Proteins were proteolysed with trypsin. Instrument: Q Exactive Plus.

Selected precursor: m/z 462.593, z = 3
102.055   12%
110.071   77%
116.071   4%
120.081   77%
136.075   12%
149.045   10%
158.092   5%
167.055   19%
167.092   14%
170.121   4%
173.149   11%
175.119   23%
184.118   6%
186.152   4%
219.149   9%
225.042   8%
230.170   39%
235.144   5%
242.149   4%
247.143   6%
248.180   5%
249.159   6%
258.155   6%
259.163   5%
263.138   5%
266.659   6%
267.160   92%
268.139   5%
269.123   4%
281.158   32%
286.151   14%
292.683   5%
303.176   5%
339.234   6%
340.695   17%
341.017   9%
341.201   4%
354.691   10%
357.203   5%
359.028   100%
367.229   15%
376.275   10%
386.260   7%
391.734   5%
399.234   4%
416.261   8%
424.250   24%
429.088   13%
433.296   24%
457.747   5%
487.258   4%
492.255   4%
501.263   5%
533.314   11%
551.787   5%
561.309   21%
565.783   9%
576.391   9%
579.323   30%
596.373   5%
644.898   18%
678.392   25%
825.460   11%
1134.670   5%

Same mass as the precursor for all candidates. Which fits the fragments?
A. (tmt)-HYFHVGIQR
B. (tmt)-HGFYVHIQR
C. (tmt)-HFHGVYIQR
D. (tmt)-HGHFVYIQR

The answer is (tmt)-HGHFVYIQR, option D. Matched b and y ions per candidate: 5 for A, 6 for B, 8 for C and 12 for D.

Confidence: 99%
Explained peaks:
- immonium H, 110.071
- immonium F, 120.081
- whole tag, 230.170
- b3 2+, 281.158
- y4, 579.323
- y5, 678.392
- b2, 424.250
- y1, 175.119
- b3, 561.309
- b1, 367.229
- y2-NH3, 286.151
- immonium Y, 136.075
- y6, 825.460
- a3, 533.314
- b4 2+, 354.691
- int. FV-CO, 219.149
- y3, 416.261
- int. FV, 247.143
- a1, 339.234
- b1 2+, 184.118
- y1-NH3, 158.092
- y2, 303.176
- int. VY-CO, 235.144
- int. VY, 263.138
- int. IQ, 242.149
- y3-NH3, 399.234